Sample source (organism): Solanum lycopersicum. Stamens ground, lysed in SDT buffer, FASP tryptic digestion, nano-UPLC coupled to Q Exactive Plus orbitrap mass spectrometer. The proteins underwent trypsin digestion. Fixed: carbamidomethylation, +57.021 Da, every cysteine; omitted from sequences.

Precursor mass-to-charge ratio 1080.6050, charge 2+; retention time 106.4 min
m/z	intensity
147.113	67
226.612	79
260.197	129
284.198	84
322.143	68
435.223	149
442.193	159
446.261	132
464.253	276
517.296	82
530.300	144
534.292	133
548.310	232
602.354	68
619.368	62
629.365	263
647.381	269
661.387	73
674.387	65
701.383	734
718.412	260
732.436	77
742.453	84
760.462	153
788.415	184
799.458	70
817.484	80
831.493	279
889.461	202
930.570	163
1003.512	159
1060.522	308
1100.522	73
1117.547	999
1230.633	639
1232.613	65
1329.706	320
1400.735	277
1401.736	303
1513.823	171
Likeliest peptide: VIASYLLAVLGGNTSPSAADLK (90%)
Mods: none
Chemical formula: C97H162N24O31
Calculated monoisotopic mass: 2159.1838 Da
Precursor mass error: +5.4 ppm
Intensity explained: 81%
Backbone bonds with an ion: 16 of 21
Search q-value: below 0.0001
Species: Solanum lycopersicum
Observed mass: 2159.195 Da
Residues the ladder does not order: V1-A3, S4-Y5, P16-S17, A19-D20
Peak labels:
| m/z | ion |
|---|---|
| 1117.55 | y12+ |
| 701.38 | y7+ |
| 1230.63 | y13+ |
| 1329.71 | y14+ |
| 1060.52 | y11+ |
| 1401.74 | y15+ M+1 |
| 831.49 | b8+ |
| 1400.74 | y15+ |
| 647.38 | b6+ |
| 629.37 | b6-H2O+ |
| 889.46 | y9+ |
| 788.42 | y8+ |
| 1513.82 | y16+ |
| 930.57 | b9+ |
| 1003.51 | y10+ |
| 442.19 | internal-PSAAD |
| 760.46 | b7+ |
| 435.22 | internal-IASY |
| 534.29 | b5+ |
| 446.26 | y4+ |
| 260.20 | y2+ |
| 742.45 | b7-H2O+ |
| 284.20 | b3+ |
| 517.30 | y5+ |
| 1100.52 | y12-NH3+ |
| 322.14 | internal-ASY |
| 147.11 | y1+ |